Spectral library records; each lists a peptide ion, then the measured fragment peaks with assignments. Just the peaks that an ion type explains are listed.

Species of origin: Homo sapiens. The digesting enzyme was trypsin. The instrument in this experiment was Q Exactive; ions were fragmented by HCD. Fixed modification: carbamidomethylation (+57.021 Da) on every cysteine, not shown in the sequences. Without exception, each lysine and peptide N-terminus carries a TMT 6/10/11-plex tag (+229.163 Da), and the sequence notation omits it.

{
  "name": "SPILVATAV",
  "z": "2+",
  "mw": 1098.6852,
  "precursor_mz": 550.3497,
  "peaks": [
  {"mz": 145.097, "int": 7, "assignment": "internal-AT-28"},
  {"mz": 155.081, "int": 6, "assignment": "internal-AT-18"},
  {"mz": 171.112, "int": 1, "assignment": "y2-18"},
  {"mz": 173.092, "int": 7, "assignment": "internal-AT"},
  {"mz": 185.165, "int": 1, "assignment": "internal-LV-28"},
  {"mz": 189.123, "int": 6, "assignment": "y2"},
  {"mz": 211.144, "int": 2, "assignment": "internal-PI"},
  {"mz": 213.159, "int": 2, "assignment": "internal-LV"},
  {"mz": 230.170, "int": 7, "assignment": "whole tag"},
  {"mz": 289.207, "int": 2, "assignment": "a1"},
  {"mz": 317.202, "int": 12, "assignment": "b1"},
  {"mz": 324.228, "int": 1, "assignment": "internal-PIL"},
  {"mz": 414.255, "int": 2, "assignment": "b2"},
  {"mz": 499.344, "int": 8, "assignment": "a3"},
  {"mz": 527.338, "int": 47, "assignment": "b3"},
  {"mz": 612.427, "int": 9, "assignment": "a4"},
  {"mz": 640.422, "int": 100, "assignment": "b4"},
  {"mz": 711.495, "int": 2, "assignment": "a5"},
  {"mz": 739.491, "int": 20, "assignment": "b5"},
  {"mz": 810.528, "int": 8, "assignment": "b6"},
  {"mz": 893.562, "int": 4, "assignment": "b7-18"}
]
}
Confidence in the match: 0.99

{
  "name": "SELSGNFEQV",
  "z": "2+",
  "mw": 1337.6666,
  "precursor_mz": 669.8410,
  "peaks": [
  {"mz": 120.081, "int": 55, "assignment": "immonium F"},
  {"mz": 172.072, "int": 3, "assignment": "internal-GN"},
  {"mz": 228.134, "int": 41, "assignment": "y2-18"},
  {"mz": 229.118, "int": 24, "assignment": "y2-17"},
  {"mz": 230.170, "int": 40, "assignment": "whole tag"},
  {"mz": 246.145, "int": 3, "assignment": "y2"},
  {"mz": 249.123, "int": 4, "assignment": "internal-FE-28"},
  {"mz": 277.118, "int": 7, "assignment": "internal-FE"},
  {"mz": 317.203, "int": 9, "assignment": "b1"},
  {"mz": 418.250, "int": 4, "assignment": "a2"},
  {"mz": 446.245, "int": 31, "assignment": "b2"},
  {"mz": 531.335, "int": 4, "assignment": "a3"},
  {"mz": 559.329, "int": 35, "assignment": "b3"},
  {"mz": 618.366, "int": 4, "assignment": "a4"},
  {"mz": 628.352, "int": 3, "assignment": "b4-18"},
  {"mz": 646.362, "int": 26, "assignment": "b4"},
  {"mz": 685.372, "int": 2, "assignment": "b5-18"},
  {"mz": 703.385, "int": 28, "assignment": "b5"},
  {"mz": 789.432, "int": 18, "assignment": "a6"},
  {"mz": 799.411, "int": 3, "assignment": "b6-18"},
  {"mz": 817.426, "int": 100, "assignment": "b6"},
  {"mz": 936.501, "int": 20, "assignment": "a7"},
  {"mz": 946.486, "int": 2, "assignment": "b7-18"},
  {"mz": 964.493, "int": 18, "assignment": "b7"},
  {"mz": 1065.538, "int": 3, "assignment": "a8"},
  {"mz": 1093.544, "int": 13, "assignment": "b8"}
]
}
Confidence in the match: 0.99

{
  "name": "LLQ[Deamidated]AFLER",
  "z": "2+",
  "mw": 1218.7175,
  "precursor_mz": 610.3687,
  "peaks": [
  {"mz": 120.081, "int": 51, "assignment": "immonium F"},
  {"mz": 158.092, "int": 12, "assignment": "y1-17"},
  {"mz": 175.119, "int": 73, "assignment": "y1"},
  {"mz": 215.139, "int": 6, "assignment": "internal-LQ[Deamidated]-28"},
  {"mz": 230.170, "int": 100, "assignment": "whole tag"},
  {"mz": 243.133, "int": 11, "assignment": "internal-LQ[Deamidated]"},
  {"mz": 261.159, "int": 3, "assignment": "internal-FL"},
  {"mz": 287.135, "int": 8, "assignment": "y2-17"},
  {"mz": 314.171, "int": 6, "assignment": "internal-LQ[Deamidated]A"},
  {"mz": 315.259, "int": 20, "assignment": "a1"},
  {"mz": 343.254, "int": 34, "assignment": "b1"},
  {"mz": 348.155, "int": 3, "assignment": "internal-Q[Deamidated]AF"},
  {"mz": 400.219, "int": 6, "assignment": "y3-17"},
  {"mz": 428.343, "int": 3, "assignment": "a2"},
  {"mz": 456.338, "int": 21, "assignment": "b2"},
  {"mz": 585.381, "int": 39, "assignment": "b3"},
  {"mz": 635.352, "int": 29, "assignment": "y5"},
  {"mz": 656.418, "int": 61, "assignment": "b4"},
  {"mz": 764.396, "int": 8, "assignment": "y6"},
  {"mz": 775.493, "int": 13, "assignment": "a5"},
  {"mz": 803.488, "int": 42, "assignment": "b5"},
  {"mz": 877.477, "int": 27, "assignment": "y7"},
  {"mz": 916.567, "int": 13, "assignment": "b6"}
]
}
Confidence in the match: 0.99